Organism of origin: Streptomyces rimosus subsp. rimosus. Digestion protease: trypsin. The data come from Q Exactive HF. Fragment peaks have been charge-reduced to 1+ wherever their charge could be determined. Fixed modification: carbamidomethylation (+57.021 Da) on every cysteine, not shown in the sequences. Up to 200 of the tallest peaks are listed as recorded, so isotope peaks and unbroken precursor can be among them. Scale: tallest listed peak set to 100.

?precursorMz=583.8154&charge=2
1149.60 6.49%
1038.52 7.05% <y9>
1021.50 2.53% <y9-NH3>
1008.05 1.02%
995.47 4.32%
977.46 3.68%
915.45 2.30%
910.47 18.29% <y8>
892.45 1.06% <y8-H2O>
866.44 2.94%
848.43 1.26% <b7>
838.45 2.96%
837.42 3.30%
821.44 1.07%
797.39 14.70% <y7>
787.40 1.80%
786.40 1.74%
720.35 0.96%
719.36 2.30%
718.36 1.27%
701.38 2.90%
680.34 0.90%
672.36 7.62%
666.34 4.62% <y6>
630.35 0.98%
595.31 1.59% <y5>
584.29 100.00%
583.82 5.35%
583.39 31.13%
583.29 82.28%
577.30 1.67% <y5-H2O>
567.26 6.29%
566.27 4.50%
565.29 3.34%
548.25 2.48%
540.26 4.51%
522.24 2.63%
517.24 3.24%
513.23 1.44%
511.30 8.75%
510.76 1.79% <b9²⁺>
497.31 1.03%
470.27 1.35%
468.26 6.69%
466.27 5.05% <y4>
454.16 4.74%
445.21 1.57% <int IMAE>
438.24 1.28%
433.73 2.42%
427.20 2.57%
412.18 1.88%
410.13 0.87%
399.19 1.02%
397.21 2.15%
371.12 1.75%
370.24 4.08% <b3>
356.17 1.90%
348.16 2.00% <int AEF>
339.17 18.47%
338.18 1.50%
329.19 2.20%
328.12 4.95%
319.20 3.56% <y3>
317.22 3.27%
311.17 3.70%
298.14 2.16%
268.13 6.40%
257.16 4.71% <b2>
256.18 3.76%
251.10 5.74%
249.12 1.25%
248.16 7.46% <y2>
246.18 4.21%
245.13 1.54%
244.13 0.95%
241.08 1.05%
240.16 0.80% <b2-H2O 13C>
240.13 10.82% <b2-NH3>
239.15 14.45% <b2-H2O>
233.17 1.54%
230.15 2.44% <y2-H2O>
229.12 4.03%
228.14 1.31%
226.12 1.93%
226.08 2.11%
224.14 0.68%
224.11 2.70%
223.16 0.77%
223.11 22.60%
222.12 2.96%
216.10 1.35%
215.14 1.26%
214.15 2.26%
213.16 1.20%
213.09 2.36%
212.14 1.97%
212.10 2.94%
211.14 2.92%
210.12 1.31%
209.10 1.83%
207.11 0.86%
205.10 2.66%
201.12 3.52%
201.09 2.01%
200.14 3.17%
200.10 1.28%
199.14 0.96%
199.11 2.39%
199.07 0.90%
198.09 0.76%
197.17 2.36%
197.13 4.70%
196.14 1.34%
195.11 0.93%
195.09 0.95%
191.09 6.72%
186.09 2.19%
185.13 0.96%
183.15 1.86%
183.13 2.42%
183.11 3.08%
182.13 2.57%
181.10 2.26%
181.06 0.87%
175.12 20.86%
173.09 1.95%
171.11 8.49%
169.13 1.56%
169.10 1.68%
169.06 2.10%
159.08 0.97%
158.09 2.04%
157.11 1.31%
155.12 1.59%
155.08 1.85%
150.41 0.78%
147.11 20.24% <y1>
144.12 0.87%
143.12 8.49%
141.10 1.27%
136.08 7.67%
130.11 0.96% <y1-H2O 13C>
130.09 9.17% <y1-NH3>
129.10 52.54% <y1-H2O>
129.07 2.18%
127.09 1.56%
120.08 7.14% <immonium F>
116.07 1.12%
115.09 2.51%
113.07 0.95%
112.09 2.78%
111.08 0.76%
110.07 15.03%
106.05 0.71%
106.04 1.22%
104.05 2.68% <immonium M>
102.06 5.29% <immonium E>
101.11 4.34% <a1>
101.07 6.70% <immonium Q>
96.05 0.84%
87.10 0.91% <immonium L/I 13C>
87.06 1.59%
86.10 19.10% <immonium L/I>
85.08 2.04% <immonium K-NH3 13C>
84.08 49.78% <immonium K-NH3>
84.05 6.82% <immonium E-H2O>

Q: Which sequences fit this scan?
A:
* KQIMAEFATK - 99%